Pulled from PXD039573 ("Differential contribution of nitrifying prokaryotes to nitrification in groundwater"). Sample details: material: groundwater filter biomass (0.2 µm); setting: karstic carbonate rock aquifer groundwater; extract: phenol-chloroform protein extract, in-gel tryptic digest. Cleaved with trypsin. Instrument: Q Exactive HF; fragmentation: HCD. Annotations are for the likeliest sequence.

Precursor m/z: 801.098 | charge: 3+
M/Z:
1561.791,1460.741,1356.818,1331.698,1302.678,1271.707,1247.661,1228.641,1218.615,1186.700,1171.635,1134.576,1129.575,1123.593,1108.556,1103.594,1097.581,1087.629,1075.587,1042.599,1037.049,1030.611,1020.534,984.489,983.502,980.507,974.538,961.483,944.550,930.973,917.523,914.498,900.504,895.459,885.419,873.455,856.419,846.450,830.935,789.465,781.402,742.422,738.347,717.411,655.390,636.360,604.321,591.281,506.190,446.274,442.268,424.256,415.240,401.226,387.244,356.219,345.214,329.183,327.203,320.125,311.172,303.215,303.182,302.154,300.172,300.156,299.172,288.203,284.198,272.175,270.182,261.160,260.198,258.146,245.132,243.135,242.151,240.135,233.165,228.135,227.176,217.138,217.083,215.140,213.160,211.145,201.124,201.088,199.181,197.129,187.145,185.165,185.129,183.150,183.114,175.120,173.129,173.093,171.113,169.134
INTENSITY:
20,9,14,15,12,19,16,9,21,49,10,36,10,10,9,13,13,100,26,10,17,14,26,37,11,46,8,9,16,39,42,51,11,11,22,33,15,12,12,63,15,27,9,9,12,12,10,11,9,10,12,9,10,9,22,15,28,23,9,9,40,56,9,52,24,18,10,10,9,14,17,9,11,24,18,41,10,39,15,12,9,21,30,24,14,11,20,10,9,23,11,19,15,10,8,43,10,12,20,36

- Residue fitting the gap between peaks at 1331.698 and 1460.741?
  The separation is 129.043, consistent with glutamate (E) at residue mass 129.043.

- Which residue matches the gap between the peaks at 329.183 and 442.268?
  The two peaks differ by 113.085; this matches leucine or isoleucine (L/I), residue mass 113.084.

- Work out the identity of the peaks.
  175.12 is y(1) | 303.22 is y(2) | 604.32 is y(4) | 717.41 is y(5) | 846.45 is y(6) | 974.54 is y(7) | 1103.59 is y(8) | 1218.62 is y(9) | 1331.70 is y(10) | 1460.74 is y(11) | 1561.79 is y(12) | 781.40 is y(12)^2 | 830.94 is y(13)^2 | 895.46 is y(14)^2 | 930.97 is y(15)^2 | 980.51 is y(16)^2 | 1037.05 is y(17)^2 | 258.15 is b(3) | 329.18 is b(4) | 442.27 is b(5) | 240.14 is b(3)-H2O | 311.17 is b(4)-H2O | 424.26 is b(5)-H2O | 284.20 is int. AIV | 300.16 is int. VAE

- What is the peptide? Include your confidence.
  GVTAIVAEVTELDEKEIWDKR, very strong